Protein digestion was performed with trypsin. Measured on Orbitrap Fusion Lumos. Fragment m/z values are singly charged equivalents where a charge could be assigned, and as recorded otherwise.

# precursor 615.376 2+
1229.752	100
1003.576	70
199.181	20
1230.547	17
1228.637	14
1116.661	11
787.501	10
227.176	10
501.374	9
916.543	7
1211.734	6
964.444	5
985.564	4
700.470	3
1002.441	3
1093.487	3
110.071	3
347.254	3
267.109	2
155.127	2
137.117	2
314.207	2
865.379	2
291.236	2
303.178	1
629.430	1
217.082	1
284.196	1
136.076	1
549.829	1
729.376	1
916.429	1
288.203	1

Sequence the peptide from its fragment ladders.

With a charge of 2+, the precursor at m/z 615.376 amounts to 1228.737 Da as a neutral molecule.

y ladder as read from the C-terminus, with water plus a proton (19.018) as the base:
y1 155.127: +136.109 = K(+8.01)
y2 291.236: +136.109 = K(+8.01)
y4 501.374: +210.138 = tentatively L/I + P, order unknown
y5 629.430: +128.056 = Q
y6 700.470: +71.040 = A
y7 787.501: +87.031 = S
y8 916.543: +129.042 = E
y9 1003.576: +87.033 = S
y10 1116.661: +113.085 = L/I
Last y ion to MH+: 113.08 = L/I

The b ladder begins at 1.007 (a proton) and is read from the N-terminus:
b2 227.176: +226.169 = tentatively L/I + L/I
b3 314.207: +87.031 = S
b ion 729.376: +415.169 = a stretch of undetermined residues

Combined: LLSESAQ[210.138]K(+8)K(+8). These steps give only the mass of each gap. Read L as L or I.

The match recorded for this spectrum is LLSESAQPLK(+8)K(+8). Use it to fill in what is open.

210.138 = PL (calculated 210.137)
Total: 1228.736 Da calculated, 1228.737 Da from the precursor.

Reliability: secure
Fragment ions: y1 (155.127) | y2 (291.236) | y4 (501.374) | y5 (629.430) | y6 (700.470) | y7 (787.501) | y8 (916.543) | y9 (1003.576) | y10 (1116.661) | b2 (227.176) | b3 (314.207) | b7 (729.376) | y1-18 (137.117) | y9-18 (985.564) | y10-18(2+) (549.829) | a2 (199.181) | p (1229.752) | int. SE (217.082) | int. PLK(+8) (347.254)